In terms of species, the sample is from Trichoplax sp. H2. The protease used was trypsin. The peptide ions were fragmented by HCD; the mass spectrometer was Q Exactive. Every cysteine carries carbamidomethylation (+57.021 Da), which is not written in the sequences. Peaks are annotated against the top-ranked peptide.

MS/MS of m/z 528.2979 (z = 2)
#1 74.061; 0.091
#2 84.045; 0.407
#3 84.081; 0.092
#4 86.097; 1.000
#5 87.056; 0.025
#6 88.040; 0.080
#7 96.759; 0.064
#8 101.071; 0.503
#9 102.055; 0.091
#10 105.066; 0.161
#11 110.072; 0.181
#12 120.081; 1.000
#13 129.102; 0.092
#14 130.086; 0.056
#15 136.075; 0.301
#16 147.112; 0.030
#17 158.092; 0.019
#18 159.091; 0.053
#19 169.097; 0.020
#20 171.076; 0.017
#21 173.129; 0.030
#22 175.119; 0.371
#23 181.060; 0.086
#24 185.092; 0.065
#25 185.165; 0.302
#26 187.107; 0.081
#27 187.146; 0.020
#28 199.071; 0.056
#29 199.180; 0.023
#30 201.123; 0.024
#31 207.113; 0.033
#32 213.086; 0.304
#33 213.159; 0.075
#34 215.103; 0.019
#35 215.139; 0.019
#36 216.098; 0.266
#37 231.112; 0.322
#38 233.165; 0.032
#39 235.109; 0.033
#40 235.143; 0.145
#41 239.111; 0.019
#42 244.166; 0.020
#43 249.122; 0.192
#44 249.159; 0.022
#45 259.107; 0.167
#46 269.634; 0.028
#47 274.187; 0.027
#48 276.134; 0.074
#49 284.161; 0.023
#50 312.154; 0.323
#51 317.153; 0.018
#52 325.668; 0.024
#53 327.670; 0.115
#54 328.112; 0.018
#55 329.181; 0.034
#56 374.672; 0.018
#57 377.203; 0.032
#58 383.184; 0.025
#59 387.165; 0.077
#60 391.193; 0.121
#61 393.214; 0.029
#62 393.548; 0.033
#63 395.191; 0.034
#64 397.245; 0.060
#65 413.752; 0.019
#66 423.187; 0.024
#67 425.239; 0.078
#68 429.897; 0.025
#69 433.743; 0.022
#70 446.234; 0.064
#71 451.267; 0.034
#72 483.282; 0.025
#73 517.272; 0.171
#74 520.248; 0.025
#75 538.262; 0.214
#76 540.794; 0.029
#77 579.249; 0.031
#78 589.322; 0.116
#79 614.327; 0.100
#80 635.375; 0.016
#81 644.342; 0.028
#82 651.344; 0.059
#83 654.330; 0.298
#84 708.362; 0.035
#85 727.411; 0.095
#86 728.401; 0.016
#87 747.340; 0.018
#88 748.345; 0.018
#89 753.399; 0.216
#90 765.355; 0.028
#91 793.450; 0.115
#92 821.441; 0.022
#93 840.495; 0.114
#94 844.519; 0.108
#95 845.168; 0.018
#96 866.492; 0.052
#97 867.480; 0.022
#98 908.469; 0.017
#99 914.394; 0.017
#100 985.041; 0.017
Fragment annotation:
175.119,y1 +R
451.267,y3 +YI
614.327,y4 +Y
727.411,y5 +I
840.495,y6 +L
216.098,b2 +SQ
329.181,b3 +L
158.092,y1-NH3
199.071,b2-NH3
312.154,b3-NH3
425.239,b4-NH3
84.045,imm. Q-NH3
86.097,imm. L/I
101.071,imm. Q
136.075,imm. Y
Putative peptide: SQLIYYIR (99%)
PTMs: none
Molecular formula: C50H78N12O13
Theoretical neutral mass: 1054.5811 Da
Precursor error: +0.1 ppm
Intensity explained: 36%
Bond coverage: 5 of 7
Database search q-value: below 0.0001
Precursor neutral mass: 1054.581 Da
Order taken from the database: S1-Q2, Y6-I7
Probably mixed in: EFQPDVIVHAAAER/3 at m/z 527.94, with y4 446.234, y5 517.272, y6 654.330, y7 753.399